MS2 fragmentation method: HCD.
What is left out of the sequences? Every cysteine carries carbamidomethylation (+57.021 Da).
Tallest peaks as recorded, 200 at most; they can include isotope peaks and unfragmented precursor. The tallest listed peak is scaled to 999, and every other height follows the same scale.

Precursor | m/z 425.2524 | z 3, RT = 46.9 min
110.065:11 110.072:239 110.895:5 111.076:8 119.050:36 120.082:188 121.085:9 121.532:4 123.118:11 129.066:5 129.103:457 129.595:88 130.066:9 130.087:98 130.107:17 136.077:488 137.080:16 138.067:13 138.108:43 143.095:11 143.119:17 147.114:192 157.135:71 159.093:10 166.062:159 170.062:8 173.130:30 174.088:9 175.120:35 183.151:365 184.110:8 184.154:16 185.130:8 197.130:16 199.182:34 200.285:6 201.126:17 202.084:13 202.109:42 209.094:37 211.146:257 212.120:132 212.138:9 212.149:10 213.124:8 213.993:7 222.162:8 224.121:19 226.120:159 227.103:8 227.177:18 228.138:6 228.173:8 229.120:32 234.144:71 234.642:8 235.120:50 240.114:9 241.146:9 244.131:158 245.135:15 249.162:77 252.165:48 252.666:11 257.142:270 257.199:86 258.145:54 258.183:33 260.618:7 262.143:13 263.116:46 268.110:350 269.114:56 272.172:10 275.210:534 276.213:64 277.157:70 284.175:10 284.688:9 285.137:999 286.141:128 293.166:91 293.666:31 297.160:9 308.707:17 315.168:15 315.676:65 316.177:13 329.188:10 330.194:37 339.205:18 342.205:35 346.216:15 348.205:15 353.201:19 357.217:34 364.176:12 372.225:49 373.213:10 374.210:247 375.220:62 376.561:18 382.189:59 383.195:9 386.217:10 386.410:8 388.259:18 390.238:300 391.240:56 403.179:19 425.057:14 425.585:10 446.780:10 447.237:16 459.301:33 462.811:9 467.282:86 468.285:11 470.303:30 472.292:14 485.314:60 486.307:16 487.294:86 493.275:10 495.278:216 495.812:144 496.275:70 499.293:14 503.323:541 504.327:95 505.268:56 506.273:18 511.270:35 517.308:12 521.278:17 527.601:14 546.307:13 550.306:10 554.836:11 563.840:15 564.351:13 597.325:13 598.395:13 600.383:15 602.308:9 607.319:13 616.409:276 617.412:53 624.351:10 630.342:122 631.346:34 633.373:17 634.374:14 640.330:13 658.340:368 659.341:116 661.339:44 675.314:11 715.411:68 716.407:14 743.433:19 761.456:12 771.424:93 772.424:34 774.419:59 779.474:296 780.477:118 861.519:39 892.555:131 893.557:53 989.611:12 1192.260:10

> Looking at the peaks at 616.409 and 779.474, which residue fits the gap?
A difference of 163.065 is observed; it matches tyrosine (Y), residue mass 163.063.

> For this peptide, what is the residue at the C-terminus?
Lysine, written K.

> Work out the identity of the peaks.
147.11	y1 +K
275.21	y2 +K
138.11	y2^2
390.24	y3 +D
503.32	y4 +L
252.17	y4^2
616.41	y5 +L
308.71	y5^2
779.47	y6 +Y
892.56	y7 +L
446.78	y7^2
989.61	y8 +P
563.84	y9^2 +H
285.14	b2 +FH
382.19	b3 +P
495.28	b4 +L
658.34	b5 +Y
771.42	b6 +L
386.22	b6^2
129.10	y1-H2O
130.09	y1-NH3
257.20	y2-H2O
258.18	y2-NH3
129.60	y2-NH3^2
372.23	y3-H2O
373.21	y3-NH3
485.31	y4-H2O
598.40	y5-H2O
761.46	y6-H2O
486.31	y8-H2O^2
554.84	y9-H2O^2
364.18	b3-H2O
640.33	b5-H2O
257.14	a2
467.28	a4
630.34	a5
743.43	a6
183.15	PL-CO internal
199.18	LL-CO internal
201.13	LD-CO internal
211.15	PL internal
227.18	LL internal
229.12	LD internal
235.12	HP internal
244.13	DK internal
249.16	LY-CO internal
277.16	LY internal
342.21	LLD internal
348.21	HPL internal
357.22	LDK internal
374.21	PLY internal
470.30	LLDK internal
487.29	PLYL internal
505.27	YLLD internal
511.27	HPLY internal
600.38	PLYLL internal
715.41	PLYLLD internal
110.07	immonium H
120.08	immonium F
136.08	immonium Y
111.08	immonium H isotope
121.09	immonium F isotope
137.08	immonium Y isotope
184.15	PL-CO internal isotope
212.15	PL internal isotope
245.14	DK internal isotope
252.67	y4^2 isotope
258.15	a2 isotope
276.21	y2 isotope
286.14	b2 isotope
383.20	b3 isotope
391.24	y3 isotope
468.29	a4 isotope
504.33	y4 isotope
506.27	YLLD internal isotope
617.41	y5 isotope
631.35	a5 isotope
659.34	b5 isotope
772.42	b6 isotope
780.48	y6 isotope
893.56	y7 isotope

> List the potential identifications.
1) FHPLYLLDKK: almost certain